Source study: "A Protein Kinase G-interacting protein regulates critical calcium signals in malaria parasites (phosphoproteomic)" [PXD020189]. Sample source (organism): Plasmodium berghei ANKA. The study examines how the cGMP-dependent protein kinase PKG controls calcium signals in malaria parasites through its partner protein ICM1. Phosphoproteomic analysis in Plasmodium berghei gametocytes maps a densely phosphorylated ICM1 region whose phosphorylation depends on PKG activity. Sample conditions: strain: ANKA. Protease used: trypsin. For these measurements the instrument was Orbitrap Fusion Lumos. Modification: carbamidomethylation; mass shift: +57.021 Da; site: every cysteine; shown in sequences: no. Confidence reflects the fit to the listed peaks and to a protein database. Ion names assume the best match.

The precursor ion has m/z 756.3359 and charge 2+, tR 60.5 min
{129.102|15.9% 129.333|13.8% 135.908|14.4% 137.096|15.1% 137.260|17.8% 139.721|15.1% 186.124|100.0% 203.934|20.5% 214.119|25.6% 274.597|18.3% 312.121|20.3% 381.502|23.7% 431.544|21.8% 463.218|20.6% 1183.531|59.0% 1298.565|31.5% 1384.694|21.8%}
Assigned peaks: 129.102 y1-H2O | 186.124 a2 | 214.119 b2 | 312.121 b3-NH3 | 463.218 y4 | 1183.531 y10 | 1298.565 y11
Best candidate: NVDPDFDVFSDNK [fairly high, 90%]
Molecular formula: C66H94N16O25
Monoisotopic mass: 1510.6576 Da
Precursor mass error: -0.2 ppm
Intensity explained: 60%
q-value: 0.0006
Residues whose order the peaks leave open: N1-V2, P4-F9, S10-K13